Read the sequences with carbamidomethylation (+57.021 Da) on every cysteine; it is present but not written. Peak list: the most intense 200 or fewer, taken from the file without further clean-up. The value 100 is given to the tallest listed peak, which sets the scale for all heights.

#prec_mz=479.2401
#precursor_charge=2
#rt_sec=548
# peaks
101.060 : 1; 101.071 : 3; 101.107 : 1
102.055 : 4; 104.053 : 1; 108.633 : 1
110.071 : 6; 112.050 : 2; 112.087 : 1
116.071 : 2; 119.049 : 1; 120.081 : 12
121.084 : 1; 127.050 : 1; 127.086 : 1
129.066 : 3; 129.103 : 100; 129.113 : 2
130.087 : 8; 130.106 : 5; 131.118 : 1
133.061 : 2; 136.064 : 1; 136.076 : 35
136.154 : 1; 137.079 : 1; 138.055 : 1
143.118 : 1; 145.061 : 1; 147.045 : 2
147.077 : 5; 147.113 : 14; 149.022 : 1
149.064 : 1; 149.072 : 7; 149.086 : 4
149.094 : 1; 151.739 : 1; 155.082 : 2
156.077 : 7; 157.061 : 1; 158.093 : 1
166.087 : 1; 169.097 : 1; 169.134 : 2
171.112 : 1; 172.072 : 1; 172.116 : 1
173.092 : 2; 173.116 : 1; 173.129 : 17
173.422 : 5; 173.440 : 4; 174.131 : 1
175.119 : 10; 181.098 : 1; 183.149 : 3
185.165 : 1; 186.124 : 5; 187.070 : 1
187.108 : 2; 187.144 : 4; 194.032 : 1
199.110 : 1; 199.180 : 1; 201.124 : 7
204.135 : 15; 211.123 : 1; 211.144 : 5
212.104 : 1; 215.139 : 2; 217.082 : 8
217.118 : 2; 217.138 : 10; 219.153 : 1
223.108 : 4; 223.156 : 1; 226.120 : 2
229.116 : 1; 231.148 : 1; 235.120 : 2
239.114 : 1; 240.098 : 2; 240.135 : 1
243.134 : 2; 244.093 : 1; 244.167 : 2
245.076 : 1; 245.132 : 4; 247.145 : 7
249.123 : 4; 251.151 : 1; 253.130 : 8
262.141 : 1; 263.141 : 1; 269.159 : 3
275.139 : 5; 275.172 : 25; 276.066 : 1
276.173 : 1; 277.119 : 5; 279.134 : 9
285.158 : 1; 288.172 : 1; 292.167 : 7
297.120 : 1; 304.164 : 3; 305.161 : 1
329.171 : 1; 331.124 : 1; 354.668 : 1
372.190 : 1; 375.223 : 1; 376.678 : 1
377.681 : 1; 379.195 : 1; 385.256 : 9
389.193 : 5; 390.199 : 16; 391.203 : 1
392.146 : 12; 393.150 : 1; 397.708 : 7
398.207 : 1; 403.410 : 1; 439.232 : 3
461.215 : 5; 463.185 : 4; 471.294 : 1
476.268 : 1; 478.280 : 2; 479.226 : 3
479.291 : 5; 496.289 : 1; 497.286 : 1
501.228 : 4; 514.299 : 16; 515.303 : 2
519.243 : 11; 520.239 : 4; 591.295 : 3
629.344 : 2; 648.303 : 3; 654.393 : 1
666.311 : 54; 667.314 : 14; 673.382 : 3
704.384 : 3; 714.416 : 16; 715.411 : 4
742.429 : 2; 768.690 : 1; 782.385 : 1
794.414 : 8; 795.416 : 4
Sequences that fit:
* YKFEDAGK - 99%
Calculated monoisotopic mass: 956.4603 Da
Share of listed intensity explained: 56%
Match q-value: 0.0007
Order taken from the database: none
Ion assignments:
101.107 → immonium K
102.055 → immonium E
120.081 → immonium F
121.084 → immonium F+i
129.103 → y1-18
130.087 → y1-17
130.106 → y1-18+i
136.076 → immonium Y
137.079 → immonium Y+i
147.113 → y1
186.124 → y2-18
187.108 → y2-17
204.135 → y2
244.093 → DAG internal
275.139 → b2-17
275.172 → y3
276.173 → y3+i
292.167 → b2
372.190 → y4-18
389.193 → y7-17^2
390.199 → y4
391.203 → y4+i
392.146 → FED internal
393.150 → FED internal+i
397.708 → y7^2
398.207 → y7^2+i
439.232 → b3
463.185 → FEDA internal
501.228 → y5-18
519.243 → y5
520.239 → KFED internal
648.303 → y6-18
666.311 → y6
667.314 → y6+i
794.414 → y7
795.416 → y7+i

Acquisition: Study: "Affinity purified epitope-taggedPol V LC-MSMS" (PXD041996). Organism of origin: Arabidopsis thaliana. Sample conditions: strain: T87 cell line; material: cultured cells; genotype: stably expressing 3xFLAG-10xHis-NRPE1 and GFP; extract: anti-FLAG affinity purified Pol V complex; medium: JPL3 medium. Proteins were cut into peptides with trypsin. Mass spectrometer: Q Exactive. Fragmentation method: HCD.